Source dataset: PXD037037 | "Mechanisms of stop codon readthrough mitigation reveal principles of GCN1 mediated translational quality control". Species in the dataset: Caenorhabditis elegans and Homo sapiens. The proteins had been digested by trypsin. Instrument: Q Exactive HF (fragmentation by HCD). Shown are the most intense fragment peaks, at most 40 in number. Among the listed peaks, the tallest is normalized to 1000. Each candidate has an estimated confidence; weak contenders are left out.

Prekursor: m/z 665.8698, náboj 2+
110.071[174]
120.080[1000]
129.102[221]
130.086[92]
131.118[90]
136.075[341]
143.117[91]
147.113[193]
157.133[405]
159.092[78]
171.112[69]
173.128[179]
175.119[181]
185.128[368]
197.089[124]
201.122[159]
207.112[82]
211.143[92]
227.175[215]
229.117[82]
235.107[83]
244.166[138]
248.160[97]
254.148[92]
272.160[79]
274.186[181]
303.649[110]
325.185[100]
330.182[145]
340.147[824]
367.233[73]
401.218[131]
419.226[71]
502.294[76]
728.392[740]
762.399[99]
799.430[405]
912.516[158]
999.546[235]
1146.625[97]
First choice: ALFSLAPEVEVR
P(correct): 0.99
Molecular formula: C61H99N15O18; Precursor error: -3.2 ppm; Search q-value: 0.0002; From protein: GTP-binding protein 8 (GTPBP8, Q8N3Z3); Protein positions: 129-140; Protein's organism: Homo sapiens; Order taken from the database: A1-L2, P7-E8, V9-E10
Labelled peaks:
* 120.080 = immonium F
* 157.133 = a2
* 173.128 = int(SL-CO)
* 175.119 = y1
* 185.128 = b2
* 201.122 = int(SL)
* 207.112 = int(FS-CO)
* 229.117 = int(EV)
* 235.107 = int(FS)
* 254.148 = int(SLA-H2O)
* 272.160 = int(SLA)
* 274.186 = y2
* 401.218 = b4-H2O
* 419.226 = b4
* 502.294 = y4
* 728.392 = y6
* 799.430 = y7
* 912.516 = y8
* 999.546 = y9
* 1146.625 = y10